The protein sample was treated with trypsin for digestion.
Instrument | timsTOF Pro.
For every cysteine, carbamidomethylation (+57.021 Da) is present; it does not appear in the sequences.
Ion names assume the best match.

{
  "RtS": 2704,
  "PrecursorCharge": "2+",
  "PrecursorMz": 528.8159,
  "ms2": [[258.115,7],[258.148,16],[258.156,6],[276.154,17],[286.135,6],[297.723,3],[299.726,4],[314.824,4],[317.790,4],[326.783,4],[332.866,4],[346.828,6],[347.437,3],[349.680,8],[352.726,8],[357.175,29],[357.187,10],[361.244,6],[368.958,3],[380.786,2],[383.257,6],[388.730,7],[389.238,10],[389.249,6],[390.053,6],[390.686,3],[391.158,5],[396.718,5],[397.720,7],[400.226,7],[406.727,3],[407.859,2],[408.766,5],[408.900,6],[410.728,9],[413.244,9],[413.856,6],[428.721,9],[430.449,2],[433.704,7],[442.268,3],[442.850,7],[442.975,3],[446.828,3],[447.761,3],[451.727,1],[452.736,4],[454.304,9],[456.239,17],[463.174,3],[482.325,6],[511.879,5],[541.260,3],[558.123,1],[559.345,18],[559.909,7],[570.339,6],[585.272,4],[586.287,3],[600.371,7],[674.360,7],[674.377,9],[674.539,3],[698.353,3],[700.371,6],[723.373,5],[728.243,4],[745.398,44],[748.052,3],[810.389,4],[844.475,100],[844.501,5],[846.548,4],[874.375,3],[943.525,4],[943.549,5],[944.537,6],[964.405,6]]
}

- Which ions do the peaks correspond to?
  y2-H2O+ = 258.148 | y2+ = 276.154 | int. VADA = 357.175 | y3+ = 389.238 | y5+ = 559.345 | y6+ = 674.377 | y7+ = 745.398 | y8+ = 844.475 | y9+ = 943.549

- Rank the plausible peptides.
  LVVADAVIEK
Reliability: firm

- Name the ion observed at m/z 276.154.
  The ion y2+ gives the peak at m/z 276.154; it corresponds to the last 2 residues (EK), charge 1+.

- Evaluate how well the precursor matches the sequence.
  Using the theoretical m/z of 528.8186, one obtains an error of -5.1 ppm.

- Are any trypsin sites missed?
  No.